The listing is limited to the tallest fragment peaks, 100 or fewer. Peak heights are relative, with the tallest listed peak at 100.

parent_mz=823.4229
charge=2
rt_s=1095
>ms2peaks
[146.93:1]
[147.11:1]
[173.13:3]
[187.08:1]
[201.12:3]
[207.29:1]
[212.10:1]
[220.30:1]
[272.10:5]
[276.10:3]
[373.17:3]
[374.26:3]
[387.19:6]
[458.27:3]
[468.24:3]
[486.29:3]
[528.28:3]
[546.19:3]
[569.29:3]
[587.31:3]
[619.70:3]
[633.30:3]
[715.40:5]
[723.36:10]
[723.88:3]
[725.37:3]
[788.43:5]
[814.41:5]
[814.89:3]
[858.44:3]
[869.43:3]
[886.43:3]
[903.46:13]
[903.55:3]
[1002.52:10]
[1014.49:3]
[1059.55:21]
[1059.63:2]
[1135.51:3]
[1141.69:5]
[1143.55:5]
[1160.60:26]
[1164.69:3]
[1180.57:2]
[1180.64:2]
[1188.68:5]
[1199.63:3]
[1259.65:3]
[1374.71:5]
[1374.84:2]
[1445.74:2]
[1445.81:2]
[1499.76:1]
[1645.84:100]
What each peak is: 1645.84 is prec | 1160.60 is y11 | 1059.55 is y10 | 903.46 is y8 | 1002.52 is y9 | 387.19 is b4 | 788.43 is y7 | 814.41 is prec-H2O(2+) | 1143.55 is y11-NH3 | 569.29 is b6-H2O | 173.13 is a2 | 201.12 is b2 | 373.17 is int(DVTG) | 468.24 is b5-H2O | 587.31 is b6 | 886.43 is y8-NH3 | 1259.65 is y12 | 1445.74 is y14
Top candidate: SIADVTGVDIDADARK (99%)
PTMs: none
Elemental formula: C68H116N20O27
Monoisotopic mass: 1644.8319 Da
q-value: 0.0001
Residues the ladder does not order: S1-I2, A3-D4, I10-K16

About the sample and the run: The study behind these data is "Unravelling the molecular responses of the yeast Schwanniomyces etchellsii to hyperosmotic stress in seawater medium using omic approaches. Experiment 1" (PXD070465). Recorded for this sample: organism: Schwanniomyces etchellsii; strain: CECT 11406; material: yeast cells. The proteins were cleaved with trypsin. Note that the instrument was TripleTOF 6600+.